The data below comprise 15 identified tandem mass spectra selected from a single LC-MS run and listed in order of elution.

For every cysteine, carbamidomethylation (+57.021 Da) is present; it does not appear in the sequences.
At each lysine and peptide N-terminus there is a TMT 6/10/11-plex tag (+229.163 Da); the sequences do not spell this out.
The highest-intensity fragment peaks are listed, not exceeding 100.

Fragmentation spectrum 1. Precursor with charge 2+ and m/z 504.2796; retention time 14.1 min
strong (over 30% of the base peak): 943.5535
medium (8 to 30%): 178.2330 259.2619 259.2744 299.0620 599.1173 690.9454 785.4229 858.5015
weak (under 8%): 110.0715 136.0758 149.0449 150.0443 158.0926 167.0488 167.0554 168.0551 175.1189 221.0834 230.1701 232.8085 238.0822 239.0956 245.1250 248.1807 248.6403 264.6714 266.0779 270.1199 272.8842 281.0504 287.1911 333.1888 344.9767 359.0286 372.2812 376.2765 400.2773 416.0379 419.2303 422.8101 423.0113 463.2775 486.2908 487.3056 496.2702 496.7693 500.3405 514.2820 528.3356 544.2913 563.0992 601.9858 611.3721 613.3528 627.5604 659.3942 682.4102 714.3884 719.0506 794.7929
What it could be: {"GIQM[Oxidation]ASR": "very likely, 90%"}
Chemical formula: C38[13C]4H75N12[15N]O13S | Error: +1.4 ppm | Backbone bonds with an ion: 5 of 6 | Measured neutral mass: 1006.545 Da
Ions assigned:
230.1701 cleaved tag
175.1189 y(1)+
528.3356 b(3)+
400.2773 b(2)+
611.3721 b(4)-CH4SO+
682.4102 b(5)-CH4SO+
372.2812 a(2)+
500.3405 a(3)+
245.1250 y(2)-NH3+
158.0926 y(1)-NH3+
287.1911 b(1)+
333.1888 y(3)+

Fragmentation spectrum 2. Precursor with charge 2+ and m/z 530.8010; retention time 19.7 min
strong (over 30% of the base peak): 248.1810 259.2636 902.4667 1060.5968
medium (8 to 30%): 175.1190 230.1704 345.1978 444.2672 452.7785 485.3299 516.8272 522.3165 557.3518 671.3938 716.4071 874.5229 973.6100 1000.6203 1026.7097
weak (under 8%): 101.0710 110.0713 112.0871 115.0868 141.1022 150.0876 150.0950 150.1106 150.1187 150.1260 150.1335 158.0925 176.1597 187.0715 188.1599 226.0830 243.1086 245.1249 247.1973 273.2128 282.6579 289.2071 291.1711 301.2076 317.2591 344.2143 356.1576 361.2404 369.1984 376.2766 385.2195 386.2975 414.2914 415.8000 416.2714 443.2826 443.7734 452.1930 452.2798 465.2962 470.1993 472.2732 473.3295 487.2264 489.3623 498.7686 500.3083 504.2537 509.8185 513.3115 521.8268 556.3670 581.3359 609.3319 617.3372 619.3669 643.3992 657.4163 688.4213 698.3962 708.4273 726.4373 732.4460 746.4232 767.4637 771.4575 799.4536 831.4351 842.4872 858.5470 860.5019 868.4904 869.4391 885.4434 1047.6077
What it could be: {"DVINQSR": "near certain, 99%"}
Chemical formula: C41[13C]4H78N13[15N]O15 | Error: -0.1 ppm | Backbone bonds with an ion: 6 of 6 | Measured neutral mass: 1059.587 Da
Ions assigned:
1060.5968 precursor+
230.1704 cleaved tag
716.4071 y(6)+
444.2672 b(2)+
175.1190 y(1)+
671.3938 b(4)+
345.1978 b(1)+
557.3518 b(3)+
416.2714 a(2)+
158.0925 y(1)-NH3+
799.4536 b(5)+
617.3372 y(5)+
487.2264 y(4)-NH3+
504.2537 y(4)+
101.0710 immonium Q
643.3992 a(4)+
771.4575 a(5)+
245.1249 y(2)-NH3+
112.0871 immonium R-NH3
698.3962 y(6)-H2O+

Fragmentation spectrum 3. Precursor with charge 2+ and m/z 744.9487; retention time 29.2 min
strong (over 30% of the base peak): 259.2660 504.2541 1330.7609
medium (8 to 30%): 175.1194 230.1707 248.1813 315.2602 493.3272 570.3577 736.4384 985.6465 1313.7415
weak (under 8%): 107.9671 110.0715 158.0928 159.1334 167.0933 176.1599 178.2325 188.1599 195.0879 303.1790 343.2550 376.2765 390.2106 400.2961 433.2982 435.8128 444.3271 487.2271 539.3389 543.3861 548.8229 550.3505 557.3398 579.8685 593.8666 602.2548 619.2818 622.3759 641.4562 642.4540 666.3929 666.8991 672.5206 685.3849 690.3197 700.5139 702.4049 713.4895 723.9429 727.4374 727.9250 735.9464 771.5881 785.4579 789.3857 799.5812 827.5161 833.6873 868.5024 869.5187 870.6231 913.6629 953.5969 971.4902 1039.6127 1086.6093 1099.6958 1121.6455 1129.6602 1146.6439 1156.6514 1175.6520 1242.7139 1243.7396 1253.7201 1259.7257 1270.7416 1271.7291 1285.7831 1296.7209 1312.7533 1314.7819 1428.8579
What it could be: {"LKVADNSGAR": "near certain, 99%"}
Chemical formula: C58[13C]8H115N17[15N]2O19 | Error: +0.2 ppm | Backbone bonds with an ion: 9 of 9 | Measured neutral mass: 1487.883 Da
Ions assigned:
504.2541 y(5)+
230.1707 cleaved tag
985.6465 b(5)+
736.4384 precursor-NH3++
493.3272 b(5)++
175.1194 y(1)+
315.2602 a(1)+
1314.7819 b(9)+
622.3759 b(8)++
700.5139 b(2)+
735.9464 precursor-H2O++
487.2271 y(5)-NH3+
799.5812 b(3)+
1146.6439 y(9)+
343.2550 b(1)+
690.3197 y(7)+
789.3857 y(8)+
593.8666 b(7)++
1243.7396 b(8)+
672.5206 a(2)+
550.3505 b(6)++
771.5881 a(3)+
390.2106 y(4)+
158.0928 y(1)-NH3+
303.1790 y(3)+
619.2818 y(6)+
870.6231 b(4)+
1099.6958 b(6)+
602.2548 y(6)-NH3+

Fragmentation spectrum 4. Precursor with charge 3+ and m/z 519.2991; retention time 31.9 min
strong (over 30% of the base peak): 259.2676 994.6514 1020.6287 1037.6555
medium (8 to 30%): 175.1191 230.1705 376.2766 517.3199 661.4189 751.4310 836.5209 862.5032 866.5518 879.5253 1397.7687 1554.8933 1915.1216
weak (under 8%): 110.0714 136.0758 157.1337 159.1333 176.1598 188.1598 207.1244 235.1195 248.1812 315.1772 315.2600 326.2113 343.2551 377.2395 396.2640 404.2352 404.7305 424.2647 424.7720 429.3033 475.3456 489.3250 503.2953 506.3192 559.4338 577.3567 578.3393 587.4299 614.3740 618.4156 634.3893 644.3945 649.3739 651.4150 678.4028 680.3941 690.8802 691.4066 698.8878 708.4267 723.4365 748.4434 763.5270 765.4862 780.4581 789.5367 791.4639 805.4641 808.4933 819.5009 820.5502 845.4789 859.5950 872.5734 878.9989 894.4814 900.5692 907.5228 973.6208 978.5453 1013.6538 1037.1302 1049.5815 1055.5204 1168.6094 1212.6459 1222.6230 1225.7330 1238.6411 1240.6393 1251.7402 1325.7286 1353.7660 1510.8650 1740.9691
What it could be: {"SSLPHGVASDK": "very likely, 90%"}
Chemical formula: C62[13C]8H116N16[15N]2O21 | Error: -1.1 ppm | Backbone bonds with an ion: 8 of 10 | Measured neutral mass: 1554.875 Da
Ions assigned:
230.1705 cleaved tag
879.5253 a(7)+
517.3199 b(3)+
376.2766 y(1)+
751.4310 b(5)+
649.3739 y(4)+
404.7305 b(6)++
805.4641 y(6)+
404.2352 b(2)+
614.3740 b(4)+
723.4365 a(5)+
489.3250 a(3)+
578.3393 y(3)+
110.0714 immonium H
748.4434 y(5)+
907.5228 b(7)+
Probable co-eluting peptide: IYATTDKER, 3+, precursor 518.97. Ions: y(1)+ 175.1191, b(2)+ 506.3192, b(3)+ 577.3567, y(3)+ 661.4189, b(4)+ 678.4028, b(6)+ 894.4814, y(6)+ 978.5453, y(7)+ 1049.5815, y(8)+ 1212.6459, b(7)+ 1251.7402

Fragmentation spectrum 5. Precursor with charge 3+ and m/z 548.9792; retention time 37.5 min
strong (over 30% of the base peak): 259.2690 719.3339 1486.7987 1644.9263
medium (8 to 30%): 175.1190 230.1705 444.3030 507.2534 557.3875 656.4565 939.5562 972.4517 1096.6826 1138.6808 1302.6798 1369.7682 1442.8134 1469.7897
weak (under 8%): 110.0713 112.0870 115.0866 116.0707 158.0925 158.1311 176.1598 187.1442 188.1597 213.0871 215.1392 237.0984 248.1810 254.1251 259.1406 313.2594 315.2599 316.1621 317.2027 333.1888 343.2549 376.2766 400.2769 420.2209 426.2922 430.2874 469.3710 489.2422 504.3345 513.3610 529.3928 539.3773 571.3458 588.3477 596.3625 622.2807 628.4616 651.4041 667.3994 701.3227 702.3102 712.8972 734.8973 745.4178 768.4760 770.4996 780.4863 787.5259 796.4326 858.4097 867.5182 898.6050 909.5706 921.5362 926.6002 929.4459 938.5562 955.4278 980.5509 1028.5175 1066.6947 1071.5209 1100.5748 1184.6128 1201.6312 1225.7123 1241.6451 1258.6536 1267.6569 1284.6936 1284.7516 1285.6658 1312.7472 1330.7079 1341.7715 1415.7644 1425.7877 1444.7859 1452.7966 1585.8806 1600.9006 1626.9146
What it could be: {"ITLVNRPDSSGTR": "near certain, 99%"}
Chemical formula: C66[13C]4H122N21[15N]O23 | Error: -0.0 ppm | Backbone bonds with an ion: 12 of 12 | Measured neutral mass: 1643.916 Da
Ions assigned:
1644.9263 precursor+
719.3339 y(7)+
507.2534 y(5)+
230.1705 cleaved tag
557.3875 b(3)+
1138.6808 b(8)+
444.3030 b(2)+
1302.6798 y(12)+
656.4565 b(4)+
175.1190 y(1)+
972.4517 y(9)-NH3+
1369.7682 b(11)+
926.6002 b(6)+
343.2549 b(1)+
1071.5209 y(10)-NH3+
622.2807 y(6)+
1341.7715 a(11)+
315.2599 a(1)+
770.4996 b(5)+
858.4097 y(8)-NH3+
158.0925 y(1)-NH3+
898.6050 a(6)+
1284.7516 a(10)+
1312.7472 b(10)+
909.5706 b(6)-NH3+
529.3928 a(3)+
112.0870 immonium R-NH3
1452.7966 b(12)-H2O+
1201.6312 y(11)+
539.3773 b(3)-H2O+
1225.7123 b(9)+
702.3102 y(7)-NH3+
420.2209 y(4)+
1184.6128 y(11)-NH3+
701.3227 y(7)-H2O+
259.1406 y(2)-NH3+
426.2922 b(2)-H2O+
628.4616 a(4)+
316.1621 y(3)-NH3+
489.2422 y(5)-H2O+
333.1888 y(3)+

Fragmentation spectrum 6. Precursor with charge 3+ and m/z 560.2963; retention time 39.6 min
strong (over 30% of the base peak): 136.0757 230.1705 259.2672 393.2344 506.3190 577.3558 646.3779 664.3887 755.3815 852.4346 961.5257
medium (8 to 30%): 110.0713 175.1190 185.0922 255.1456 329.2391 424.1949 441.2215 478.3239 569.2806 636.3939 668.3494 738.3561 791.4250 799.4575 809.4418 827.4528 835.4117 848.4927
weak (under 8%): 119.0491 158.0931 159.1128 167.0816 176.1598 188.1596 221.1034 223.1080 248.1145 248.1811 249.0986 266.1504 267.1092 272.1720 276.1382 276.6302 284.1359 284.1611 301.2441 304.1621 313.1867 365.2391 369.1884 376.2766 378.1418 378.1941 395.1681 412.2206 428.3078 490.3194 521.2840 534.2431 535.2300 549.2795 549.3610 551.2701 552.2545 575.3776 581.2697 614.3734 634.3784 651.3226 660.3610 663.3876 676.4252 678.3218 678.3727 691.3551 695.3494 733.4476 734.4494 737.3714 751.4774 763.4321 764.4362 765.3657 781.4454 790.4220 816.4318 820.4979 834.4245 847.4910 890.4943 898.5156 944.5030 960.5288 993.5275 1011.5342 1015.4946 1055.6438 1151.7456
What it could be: {"YLASYPSVQHER": "near certain, 99%"}
Chemical formula: C73[13C]4H116N19[15N]O22 | Error: -0.4 ppm | Backbone bonds with an ion: 11 of 11 | Measured neutral mass: 1677.867 Da
Ions assigned:
664.3887 b(4)+
852.4346 y(7)+
577.3558 b(3)+
136.0757 immonium Y
755.3815 y(6)+
506.3190 b(2)+
646.3779 b(4)-H2O+
393.2344 b(1)+
230.1705 cleaved tag
569.2806 y(4)+
668.3494 y(5)+
636.3939 a(4)+
175.1190 y(1)+
799.4575 a(5)+
441.2215 y(3)+
827.4528 b(5)+
809.4418 b(5)-H2O+
110.0713 immonium H
835.4117 y(7)-NH3+
424.1949 y(3)-NH3+
478.3239 a(2)+
738.3561 y(6)-NH3+
185.0922 int PS
365.2391 a(1)+
552.2545 y(4)-NH3+
304.1621 y(2)+
834.4245 y(7)-H2O+
249.0986 int HE-H2O
167.0816 int PS-H2O
549.3610 a(3)+
678.3218 int PSVQHE
267.1092 int HE
158.0931 y(1)-NH3+
737.3714 y(6)-H2O+
993.5275 b(7)-H2O+
551.2701 y(4)-H2O+
1011.5342 b(7)+
369.1884 y(6)-H2O++
549.2795 int PSVQH
266.1504 int PSV-H2O
395.1681 int QHE
412.2206 int PSVQ
378.1941 y(6)++
651.3226 y(5)-NH3+
276.1382 y(4)-H2O++
276.6302 y(4)-NH3++
1015.4946 y(8)+
284.1611 int PSV
Probable co-eluting peptide: VVFTGNPR, 2+, precursor 559.83. Ions: y(2)+ 272.1720, b(2)+ 428.3078, b(3)+ 575.3776, b(4)+ 676.4252, y(6)+ 691.3551, b(5)+ 733.4476, y(7)+ 790.4220, b(6)+ 847.4910

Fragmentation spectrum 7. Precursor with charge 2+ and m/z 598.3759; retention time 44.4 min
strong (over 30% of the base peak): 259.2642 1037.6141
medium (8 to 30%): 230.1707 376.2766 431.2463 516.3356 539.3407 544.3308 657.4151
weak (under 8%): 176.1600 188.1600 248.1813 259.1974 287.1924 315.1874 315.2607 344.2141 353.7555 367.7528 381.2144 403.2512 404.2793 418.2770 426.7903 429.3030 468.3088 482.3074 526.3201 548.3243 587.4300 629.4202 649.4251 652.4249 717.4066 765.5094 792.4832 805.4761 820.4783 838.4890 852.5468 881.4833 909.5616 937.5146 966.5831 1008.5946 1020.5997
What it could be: {"GGSIIYK": "near certain, 99%"}
Chemical formula: C50[13C]8H96N10[15N]2O14 | Error: -0.5 ppm | Backbone bonds with an ion: 6 of 6 | Measured neutral mass: 1194.737 Da
Ions assigned:
230.1707 cleaved tag
544.3308 b(4)+
657.4151 b(5)+
539.3407 y(2)+
431.2463 b(3)+
516.3356 a(4)+
376.2766 y(1)+
652.4249 y(3)+
820.4783 b(6)+
629.4202 a(5)+
403.2512 a(3)+
909.5616 y(6)+
287.1924 b(1)+
344.2141 b(2)+
765.5094 y(4)+
792.4832 a(6)+
259.1974 a(1)+
526.3201 b(4)-H2O+
852.5468 y(5)+

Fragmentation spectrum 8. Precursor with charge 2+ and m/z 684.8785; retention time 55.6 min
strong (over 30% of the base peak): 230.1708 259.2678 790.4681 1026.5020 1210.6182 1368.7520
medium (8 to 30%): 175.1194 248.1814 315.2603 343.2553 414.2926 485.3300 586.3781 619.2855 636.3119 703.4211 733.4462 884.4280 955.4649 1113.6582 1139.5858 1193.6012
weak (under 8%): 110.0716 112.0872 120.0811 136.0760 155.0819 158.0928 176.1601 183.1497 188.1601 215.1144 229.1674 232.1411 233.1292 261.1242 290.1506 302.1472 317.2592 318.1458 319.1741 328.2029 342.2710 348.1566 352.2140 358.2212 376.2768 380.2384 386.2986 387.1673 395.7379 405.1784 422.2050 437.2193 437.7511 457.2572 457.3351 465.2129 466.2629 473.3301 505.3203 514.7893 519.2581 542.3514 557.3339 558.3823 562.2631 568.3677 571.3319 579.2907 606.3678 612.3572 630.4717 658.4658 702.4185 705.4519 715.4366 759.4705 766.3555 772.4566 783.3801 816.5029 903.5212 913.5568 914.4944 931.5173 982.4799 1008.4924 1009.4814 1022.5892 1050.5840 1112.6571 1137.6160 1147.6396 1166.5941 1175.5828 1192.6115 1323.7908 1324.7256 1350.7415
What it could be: {"IAATFGPYSGR": "near certain, 99%"}
Chemical formula: C60[13C]4H98N15[15N]O17 | Error: +1.8 ppm | Backbone bonds with an ion: 9 of 10 | Measured neutral mass: 1367.742 Da
Ions assigned:
1368.7520 precursor+
230.1708 cleaved tag
1026.5020 y(10)+
790.4681 b(6)+
343.2553 b(1)+
586.3781 b(4)+
315.2603 a(1)+
955.4649 y(9)+
414.2926 b(2)+
485.3300 b(3)+
884.4280 y(8)+
636.3119 y(6)+
733.4462 b(5)+
175.1194 y(1)+
619.2855 y(6)-NH3+
783.3801 y(7)+
120.0811 immonium F
158.0928 y(1)-NH3+
568.3677 b(4)-H2O+
1022.5892 a(8)+
579.2907 y(5)+
302.1472 y(3)-NH3+
562.2631 y(5)-NH3+
766.3555 y(7)-NH3+
705.4519 a(5)+
1050.5840 b(8)+
715.4366 b(5)-H2O+
348.1566 int PYS
232.1411 y(2)+
319.1741 y(3)+
136.0760 immonium Y
1008.4924 y(10)-H2O+
405.1784 int GPYS
215.1144 y(2)-NH3+
290.1506 y(5)++
558.3823 a(4)+
457.3351 a(3)+
318.1458 int GPY
386.2986 a(2)+
112.0872 immonium R-NH3
1137.6160 b(9)+
1009.4814 y(10)-NH3+
772.4566 b(6)-H2O+
465.2129 y(4)-NH3+

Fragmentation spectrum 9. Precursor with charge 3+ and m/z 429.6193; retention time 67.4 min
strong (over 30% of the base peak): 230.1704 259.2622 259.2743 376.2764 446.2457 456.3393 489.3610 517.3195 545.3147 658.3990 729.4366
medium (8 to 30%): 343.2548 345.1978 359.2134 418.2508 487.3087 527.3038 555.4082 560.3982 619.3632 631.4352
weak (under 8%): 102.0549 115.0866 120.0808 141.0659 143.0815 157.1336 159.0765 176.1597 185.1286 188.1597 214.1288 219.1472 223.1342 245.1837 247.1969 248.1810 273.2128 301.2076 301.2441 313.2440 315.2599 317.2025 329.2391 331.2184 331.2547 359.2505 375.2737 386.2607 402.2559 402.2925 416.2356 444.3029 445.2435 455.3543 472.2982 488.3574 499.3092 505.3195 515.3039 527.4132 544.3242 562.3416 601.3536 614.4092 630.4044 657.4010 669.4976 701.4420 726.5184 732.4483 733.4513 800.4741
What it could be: {"LIVLGGEK": "near certain, 99%"}
Chemical formula: C54[13C]8H109N11[15N]2O15 | Error: -1.1 ppm | Backbone bonds with an ion: 7 of 7 | Measured neutral mass: 1285.836 Da
Ions assigned:
376.2764 y(1)+
545.3147 y(3)-NH3+
230.1704 cleaved tag
456.3393 b(2)+
343.2548 b(1)+
555.4082 b(3)+
619.3632 y(4)+
487.3087 y(2)-H2O+
315.2599 a(1)+
562.3416 y(3)+
505.3195 y(2)+
527.4132 a(3)+
359.2505 y(1)-NH3+
102.0549 immonium E
601.3536 y(4)-H2O+
732.4483 y(5)+

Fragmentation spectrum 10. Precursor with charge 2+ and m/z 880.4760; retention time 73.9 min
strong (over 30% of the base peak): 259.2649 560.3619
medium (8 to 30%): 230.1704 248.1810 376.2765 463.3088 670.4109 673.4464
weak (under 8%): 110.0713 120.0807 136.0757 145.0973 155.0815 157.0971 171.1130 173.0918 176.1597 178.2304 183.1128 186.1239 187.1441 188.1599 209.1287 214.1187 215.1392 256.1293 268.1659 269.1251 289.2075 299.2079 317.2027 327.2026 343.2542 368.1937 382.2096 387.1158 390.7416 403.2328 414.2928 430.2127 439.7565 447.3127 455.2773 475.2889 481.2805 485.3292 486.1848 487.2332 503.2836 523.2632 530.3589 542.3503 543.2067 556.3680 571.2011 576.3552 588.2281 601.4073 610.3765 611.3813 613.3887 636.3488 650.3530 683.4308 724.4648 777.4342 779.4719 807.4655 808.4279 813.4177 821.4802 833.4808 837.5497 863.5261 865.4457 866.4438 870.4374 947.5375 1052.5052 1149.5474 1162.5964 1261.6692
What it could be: {"SWFYGIGGSEAK": "very likely, 90%"}
Chemical formula: C77[13C]8H124N16[15N]2O22 | Error: +1.6 ppm | Backbone bonds with an ion: 9 of 11 | Measured neutral mass: 1758.937 Da
Ions assigned:
230.1704 cleaved tag
376.2765 y(1)+
870.4374 b(5)+
317.2027 b(1)+
777.4342 y(6)+
503.2836 b(2)+
475.2889 a(2)+
650.3530 b(3)+
447.3127 y(2)+
947.5375 y(8)+
136.0757 immonium Y
813.4177 b(4)+
120.0807 immonium F
576.3552 y(3)+
289.2075 a(1)+

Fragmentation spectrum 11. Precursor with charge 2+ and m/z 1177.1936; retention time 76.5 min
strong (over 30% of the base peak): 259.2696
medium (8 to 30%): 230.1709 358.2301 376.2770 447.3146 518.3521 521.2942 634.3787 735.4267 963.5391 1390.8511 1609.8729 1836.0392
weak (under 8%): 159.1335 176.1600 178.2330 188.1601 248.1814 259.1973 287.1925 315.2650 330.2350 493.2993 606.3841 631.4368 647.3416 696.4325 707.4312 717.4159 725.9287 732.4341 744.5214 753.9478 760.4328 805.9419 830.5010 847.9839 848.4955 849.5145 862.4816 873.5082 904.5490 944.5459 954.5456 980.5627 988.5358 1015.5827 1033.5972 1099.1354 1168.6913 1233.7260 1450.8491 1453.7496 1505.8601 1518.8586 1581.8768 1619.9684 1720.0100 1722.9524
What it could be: {"GAYLTLDKECILAAK": "near certain, 99%"}
Chemical formula: C98[13C]12H184N21[15N]3O29S | Error: +1.3 ppm | Backbone bonds with an ion: 13 of 14 | Measured neutral mass: 2352.373 Da
Ions assigned:
230.1709 cleaved tag
521.2942 b(3)+
1390.8511 y(8)+
963.5391 b(7)+
358.2301 b(2)+
376.2770 y(1)+
447.3146 y(2)+
634.3787 b(4)+
518.3521 y(3)+
1609.8729 b(10)+
1836.0392 b(12)+
735.4267 b(5)+
631.4368 y(4)+
493.2993 a(3)+
330.2350 a(2)+
904.5490 y(6)+
1722.9524 b(11)+
606.3841 a(4)+
1581.8768 a(10)+
287.1925 b(1)+
1033.5972 y(7)+
744.5214 y(5)+
707.4312 a(5)+
1168.6913 precursor-NH3++
1720.0100 y(11)+
717.4159 b(5)-H2O+
1015.5827 y(7)-H2O+
259.1973 a(1)+
830.5010 b(6)-H2O+
647.3416 int KEC
980.5627 b(14)-H2O++

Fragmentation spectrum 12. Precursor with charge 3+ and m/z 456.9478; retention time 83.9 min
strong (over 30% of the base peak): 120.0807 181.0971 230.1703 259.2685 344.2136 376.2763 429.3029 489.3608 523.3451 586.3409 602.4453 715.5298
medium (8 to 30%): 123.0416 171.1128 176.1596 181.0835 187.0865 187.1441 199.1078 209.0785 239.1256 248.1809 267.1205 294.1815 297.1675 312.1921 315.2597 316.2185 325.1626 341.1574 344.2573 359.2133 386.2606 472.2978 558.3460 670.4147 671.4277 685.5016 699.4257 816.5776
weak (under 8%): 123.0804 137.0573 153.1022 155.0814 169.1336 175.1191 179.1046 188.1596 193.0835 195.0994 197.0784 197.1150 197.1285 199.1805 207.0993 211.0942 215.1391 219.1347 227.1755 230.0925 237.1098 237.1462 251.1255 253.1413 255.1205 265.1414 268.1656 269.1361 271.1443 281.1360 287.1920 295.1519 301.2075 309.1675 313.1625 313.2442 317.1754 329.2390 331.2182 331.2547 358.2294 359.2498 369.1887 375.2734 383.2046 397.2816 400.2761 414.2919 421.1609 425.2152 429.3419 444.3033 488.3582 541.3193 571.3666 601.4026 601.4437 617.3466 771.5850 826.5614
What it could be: {"EINIFFK": "very likely, 95%"}
Chemical formula: C61[13C]8H107N11[15N]2O15 | Error: -0.2 ppm | Backbone bonds with an ion: 6 of 6 | Measured neutral mass: 1367.822 Da
Ions assigned:
376.2763 y(1)+
586.3409 b(3)+
230.1703 cleaved tag
523.3451 y(2)+
120.0807 immonium F
472.2978 b(2)+
359.2133 b(1)+
671.4277 a(4)+
699.4257 b(4)+
558.3460 a(3)+
670.4147 y(3)+
444.3033 a(2)+
331.2182 a(1)+
359.2498 y(1)-NH3+

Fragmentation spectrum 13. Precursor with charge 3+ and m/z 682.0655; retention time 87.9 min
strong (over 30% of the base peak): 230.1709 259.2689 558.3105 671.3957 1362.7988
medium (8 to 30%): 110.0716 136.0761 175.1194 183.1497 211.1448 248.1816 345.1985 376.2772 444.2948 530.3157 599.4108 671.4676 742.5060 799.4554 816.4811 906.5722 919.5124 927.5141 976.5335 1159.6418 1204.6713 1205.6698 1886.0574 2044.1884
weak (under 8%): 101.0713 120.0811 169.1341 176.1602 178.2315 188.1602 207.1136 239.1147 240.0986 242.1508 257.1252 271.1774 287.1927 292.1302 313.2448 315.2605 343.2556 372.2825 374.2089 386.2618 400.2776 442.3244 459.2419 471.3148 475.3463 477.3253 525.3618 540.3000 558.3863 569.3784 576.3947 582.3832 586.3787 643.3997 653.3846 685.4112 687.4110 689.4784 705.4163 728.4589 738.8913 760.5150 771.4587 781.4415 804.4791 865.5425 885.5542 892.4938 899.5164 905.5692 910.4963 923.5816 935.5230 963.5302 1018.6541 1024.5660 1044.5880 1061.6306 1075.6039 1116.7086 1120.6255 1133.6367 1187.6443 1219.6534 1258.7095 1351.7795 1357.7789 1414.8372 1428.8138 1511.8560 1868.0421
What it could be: {"NKDVEDVVATILNR": "very likely, 85%"}
Chemical formula: C83[13C]8H156N22[15N]2O28 | Error: +0.8 ppm | Backbone bonds with an ion: 5 of 13 | Measured neutral mass: 2043.175 Da
Ions assigned:
230.1709 cleaved tag
1159.6418 b(6)+
2044.1884 precursor+
175.1194 y(1)+
687.4110 y(6)+
1258.7095 b(7)+
1357.7789 b(8)+
885.5542 y(8)+
1428.8138 b(9)+
1511.8560 b(10)-H2O+

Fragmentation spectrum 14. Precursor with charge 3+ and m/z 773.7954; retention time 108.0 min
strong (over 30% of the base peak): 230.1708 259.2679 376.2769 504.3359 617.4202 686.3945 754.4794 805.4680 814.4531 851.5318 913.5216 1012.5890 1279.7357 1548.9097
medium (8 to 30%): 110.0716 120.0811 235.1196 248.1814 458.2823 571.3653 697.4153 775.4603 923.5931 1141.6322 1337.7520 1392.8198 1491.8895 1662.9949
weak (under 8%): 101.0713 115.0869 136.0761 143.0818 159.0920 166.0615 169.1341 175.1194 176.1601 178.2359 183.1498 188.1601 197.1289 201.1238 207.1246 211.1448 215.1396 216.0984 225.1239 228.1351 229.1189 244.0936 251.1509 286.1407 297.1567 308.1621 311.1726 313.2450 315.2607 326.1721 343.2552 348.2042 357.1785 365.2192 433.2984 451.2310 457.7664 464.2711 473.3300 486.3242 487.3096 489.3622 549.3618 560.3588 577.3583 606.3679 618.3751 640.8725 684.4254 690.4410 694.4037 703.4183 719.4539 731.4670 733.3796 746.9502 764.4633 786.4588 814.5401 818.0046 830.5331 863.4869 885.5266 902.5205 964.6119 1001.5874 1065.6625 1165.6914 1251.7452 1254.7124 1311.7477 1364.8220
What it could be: {"LDLDQVVELTLPHLQK": "near certain, 99%"}
Chemical formula: C100[13C]8H181N23[15N]2O30 | Error: +1.2 ppm | Backbone bonds with an ion: 15 of 15 | Measured neutral mass: 2318.364 Da
Ions assigned:
814.4531 b(5)+
913.5216 b(6)+
851.5318 y(5)+
617.4202 y(3)+
230.1708 cleaved tag
686.3945 b(4)+
504.3359 y(2)+
376.2769 y(1)+
754.4794 y(4)+
1012.5890 b(7)+
1141.6322 b(8)+
235.1196 int PH
458.2823 b(2)+
110.0716 immonium H
571.3653 b(3)+
1337.7520 b(10)-H2O+
487.3096 y(2)-NH3+
229.1189 int DL
786.4588 a(5)+
885.5266 a(6)+
197.1289 int LT-H2O
207.1246 int PH-CO
343.2552 b(1)+
1254.7124 b(9)+
251.1509 int HL
964.6119 y(6)+
348.2042 int LPH
1065.6625 y(7)+
244.0936 int DQ
215.1396 int LT
183.1498 int LP-CO
201.1238 int DL-CO
211.1448 int LP
216.0984 int DQ-CO
486.3242 y(2)-H2O+
315.2607 a(1)+
357.1785 int LDQ
101.0713 immonium Q
228.1351 int QV

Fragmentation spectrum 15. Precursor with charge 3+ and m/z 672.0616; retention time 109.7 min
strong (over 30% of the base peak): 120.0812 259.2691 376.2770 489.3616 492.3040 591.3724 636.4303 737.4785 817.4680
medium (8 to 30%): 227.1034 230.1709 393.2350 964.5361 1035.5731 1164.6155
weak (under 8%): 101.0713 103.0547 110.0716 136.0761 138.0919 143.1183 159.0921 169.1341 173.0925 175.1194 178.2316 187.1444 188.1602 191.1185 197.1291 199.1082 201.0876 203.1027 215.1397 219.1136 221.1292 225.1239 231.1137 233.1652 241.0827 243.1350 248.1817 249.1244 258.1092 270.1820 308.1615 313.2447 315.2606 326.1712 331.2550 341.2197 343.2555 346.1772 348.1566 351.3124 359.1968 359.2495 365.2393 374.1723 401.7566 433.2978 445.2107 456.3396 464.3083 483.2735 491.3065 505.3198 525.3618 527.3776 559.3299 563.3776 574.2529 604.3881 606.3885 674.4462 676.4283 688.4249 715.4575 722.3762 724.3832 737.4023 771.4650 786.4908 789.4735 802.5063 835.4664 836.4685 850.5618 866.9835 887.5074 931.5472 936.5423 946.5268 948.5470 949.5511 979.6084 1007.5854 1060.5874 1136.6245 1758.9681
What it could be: {"YVVPEFAEITFLK": "near certain, 99%"}
Chemical formula: C93[13C]8H154N16[15N]2O24 | Error: +1.8 ppm | Backbone bonds with an ion: 12 of 12 | Measured neutral mass: 2013.163 Da
Ions assigned:
817.4680 b(5)+
591.3724 b(3)+
376.2770 y(1)+
120.0812 immonium F
489.3616 y(2)+
737.4785 y(4)+
492.3040 b(2)+
636.4303 y(3)+
964.5361 b(6)+
230.1709 cleaved tag
1164.6155 b(8)+
1035.5731 b(7)+
393.2350 b(1)+
227.1034 int PE
850.5618 y(5)+
201.0876 int AE
688.4249 b(4)+
221.1292 int TF-CO
215.1397 int IT
197.1291 int VP
374.1723 int PEF
936.5423 a(6)+
563.3776 a(3)+
464.3083 a(2)+
789.4735 a(5)+
348.1566 int EFA
191.1185 int FA-CO
219.1136 int FA
136.0761 immonium Y
326.1712 int VPE
574.2529 int PEFAE
308.1615 int VPE-H2O
365.2393 a(1)+
225.1239 int EI-H2O
249.1244 int TF
1136.6245 a(8)+
199.1082 int PE-CO
979.6084 y(6)+
445.2107 int PEFA
173.0925 int AE-CO
359.2495 y(1)-NH3+
243.1350 int EI
169.1341 int VP-CO
231.1137 int TF-H2O
1007.5854 precursor++
187.1444 int IT-CO
946.5268 b(6)-H2O+

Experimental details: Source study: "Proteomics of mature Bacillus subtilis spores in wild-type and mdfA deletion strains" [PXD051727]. The sample under study is from Bacillus subtilis PY79. The sample: strain: PY79; material: mature spores; extract: high pH reversed-phase peptide fraction; fraction: 6. Proteins were proteolysed with trypsin. Instrument: Orbitrap Fusion.